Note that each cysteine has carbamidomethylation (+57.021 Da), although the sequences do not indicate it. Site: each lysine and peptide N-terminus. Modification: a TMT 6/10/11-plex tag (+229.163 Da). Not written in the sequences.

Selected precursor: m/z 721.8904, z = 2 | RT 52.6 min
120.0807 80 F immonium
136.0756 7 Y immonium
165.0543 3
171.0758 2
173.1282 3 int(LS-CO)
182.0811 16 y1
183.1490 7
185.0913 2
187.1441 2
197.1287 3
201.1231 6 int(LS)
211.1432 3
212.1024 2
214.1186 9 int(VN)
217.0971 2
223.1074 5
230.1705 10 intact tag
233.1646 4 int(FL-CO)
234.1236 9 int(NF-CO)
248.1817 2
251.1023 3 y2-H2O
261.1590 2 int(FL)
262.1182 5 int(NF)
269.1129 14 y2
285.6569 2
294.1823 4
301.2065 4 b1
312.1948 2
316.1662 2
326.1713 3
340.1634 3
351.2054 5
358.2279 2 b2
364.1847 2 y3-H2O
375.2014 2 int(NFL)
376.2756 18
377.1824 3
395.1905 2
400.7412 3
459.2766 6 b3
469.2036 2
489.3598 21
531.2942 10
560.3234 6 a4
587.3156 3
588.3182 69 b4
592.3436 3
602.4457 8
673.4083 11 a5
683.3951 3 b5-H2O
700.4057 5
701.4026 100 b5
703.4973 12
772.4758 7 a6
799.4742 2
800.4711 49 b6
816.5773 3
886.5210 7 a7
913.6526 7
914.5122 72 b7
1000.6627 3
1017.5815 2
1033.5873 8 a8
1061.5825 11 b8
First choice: AGTELVNFLSY, 0.99
Molecular formula: C64[13C]4H104N13[15N]O20
Theoretical neutral mass: 1441.7656 Da
Cleavages seen: 10 of 10
Protein match: Apolipoprotein A-II (APOA2, P02652)
Protein positions: 79-89
Organism: Homo sapiens
Observed mass: 1441.766 Da
Termini: one end was not made by the enzyme
Stretches of unproven order: none

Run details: The biological source of the sample is Homo sapiens. Conditions of this sample: material: vitreous humor. Proteolysis was carried out with trypsin. For these measurements the instrument was Orbitrap Exploris 480 and fragmentation was done by HCD.